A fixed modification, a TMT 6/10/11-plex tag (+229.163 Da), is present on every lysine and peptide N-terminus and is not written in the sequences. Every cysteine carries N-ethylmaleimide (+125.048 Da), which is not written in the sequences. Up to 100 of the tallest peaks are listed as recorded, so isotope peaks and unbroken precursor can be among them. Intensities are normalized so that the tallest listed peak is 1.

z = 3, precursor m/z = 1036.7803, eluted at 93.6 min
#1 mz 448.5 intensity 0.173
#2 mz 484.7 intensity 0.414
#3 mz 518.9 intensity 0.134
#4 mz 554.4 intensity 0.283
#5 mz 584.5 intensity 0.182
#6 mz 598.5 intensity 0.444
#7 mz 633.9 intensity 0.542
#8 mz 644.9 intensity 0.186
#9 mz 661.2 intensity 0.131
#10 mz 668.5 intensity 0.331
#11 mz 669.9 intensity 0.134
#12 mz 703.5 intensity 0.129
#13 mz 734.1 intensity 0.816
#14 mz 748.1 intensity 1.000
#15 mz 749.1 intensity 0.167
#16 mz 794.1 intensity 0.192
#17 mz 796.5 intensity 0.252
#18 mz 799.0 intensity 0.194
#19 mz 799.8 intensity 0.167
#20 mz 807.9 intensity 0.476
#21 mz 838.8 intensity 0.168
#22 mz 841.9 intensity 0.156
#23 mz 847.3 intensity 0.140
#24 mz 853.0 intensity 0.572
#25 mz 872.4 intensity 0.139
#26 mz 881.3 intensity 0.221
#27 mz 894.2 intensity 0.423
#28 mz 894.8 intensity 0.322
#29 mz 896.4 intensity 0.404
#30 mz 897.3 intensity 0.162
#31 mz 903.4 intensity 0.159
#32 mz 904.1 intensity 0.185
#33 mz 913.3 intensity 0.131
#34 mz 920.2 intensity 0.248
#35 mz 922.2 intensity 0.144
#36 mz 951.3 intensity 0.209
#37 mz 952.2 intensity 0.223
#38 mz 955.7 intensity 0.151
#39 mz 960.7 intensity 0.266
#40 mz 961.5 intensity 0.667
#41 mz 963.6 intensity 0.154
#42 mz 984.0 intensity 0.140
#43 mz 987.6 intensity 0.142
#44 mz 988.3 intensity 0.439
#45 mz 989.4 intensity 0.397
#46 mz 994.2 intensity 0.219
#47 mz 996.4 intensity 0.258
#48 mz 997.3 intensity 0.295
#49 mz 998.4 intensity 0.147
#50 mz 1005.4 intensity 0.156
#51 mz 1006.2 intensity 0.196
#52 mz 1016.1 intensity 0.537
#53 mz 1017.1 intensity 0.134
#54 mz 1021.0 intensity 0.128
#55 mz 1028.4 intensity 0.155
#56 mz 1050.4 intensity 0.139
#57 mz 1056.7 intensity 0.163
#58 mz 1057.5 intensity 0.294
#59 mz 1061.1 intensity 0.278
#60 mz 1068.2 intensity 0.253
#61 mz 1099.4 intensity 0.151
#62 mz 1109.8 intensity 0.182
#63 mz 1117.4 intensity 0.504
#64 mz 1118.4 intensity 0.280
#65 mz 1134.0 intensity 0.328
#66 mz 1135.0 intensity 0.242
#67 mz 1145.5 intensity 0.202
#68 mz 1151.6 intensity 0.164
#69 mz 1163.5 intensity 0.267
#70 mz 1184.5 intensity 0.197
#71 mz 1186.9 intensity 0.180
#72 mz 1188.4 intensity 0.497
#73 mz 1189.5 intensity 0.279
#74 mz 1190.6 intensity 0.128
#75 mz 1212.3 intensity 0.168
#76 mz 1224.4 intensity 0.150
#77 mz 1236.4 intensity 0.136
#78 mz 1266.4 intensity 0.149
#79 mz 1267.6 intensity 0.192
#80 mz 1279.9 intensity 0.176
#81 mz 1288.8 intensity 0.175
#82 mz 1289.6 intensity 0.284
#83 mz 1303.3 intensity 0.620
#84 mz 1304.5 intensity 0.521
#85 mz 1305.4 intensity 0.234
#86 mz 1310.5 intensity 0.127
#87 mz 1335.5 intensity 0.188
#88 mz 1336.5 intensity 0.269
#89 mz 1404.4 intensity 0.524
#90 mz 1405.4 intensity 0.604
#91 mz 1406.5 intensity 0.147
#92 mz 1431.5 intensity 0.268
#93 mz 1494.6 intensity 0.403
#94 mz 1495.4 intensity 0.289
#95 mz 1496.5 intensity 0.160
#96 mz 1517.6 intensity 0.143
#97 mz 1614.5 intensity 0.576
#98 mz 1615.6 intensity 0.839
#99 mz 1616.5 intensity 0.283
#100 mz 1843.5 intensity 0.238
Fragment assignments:
ion	m/z
b6^2+	484.7
b7^2+	598.5
b8^2+	633.9
y4	661.2
b9^2+	748.1
b10^2+	796.5
y12^2+	807.9
b11^2+	853.0
b5	896.4
b5 isotope	897.3
b12^2+	903.4
b14-18^2+	987.6
y6	988.3
b14^2+	996.4
b15^2+	1061.1
y7-18	1099.4
y7	1117.4
y7 isotope	1118.4
y8	1188.4
y8 isotope	1189.5
b17^2+	1224.4
y9	1303.3
y9 isotope	1304.5
y10	1404.4
b9	1494.6
b9 isotope	1495.4
y11	1517.6
y12	1614.5
Proposed peptide: CLSTHACACPLTDAECVECER
Estimated confidence: near certain
Modifications: only the fixed ones
Formula: C126[13C]4H199N32[15N]O45S5
Calculated monoisotopic mass: 3107.3006 Da
Mass error: +5.9 ppm
Matched intensity: 39%
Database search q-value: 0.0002
Organism: Mus musculus
Order taken from the database: C1-H5, C16-V17, E18-R21

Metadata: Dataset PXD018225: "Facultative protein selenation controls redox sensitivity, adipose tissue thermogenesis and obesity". The sample was obtained from Mus musculus. The sample was digested using trypsin. Instrument: LTQ Orbitrap Velos, CID. Fragment m/z values are accurate only to about 0.5.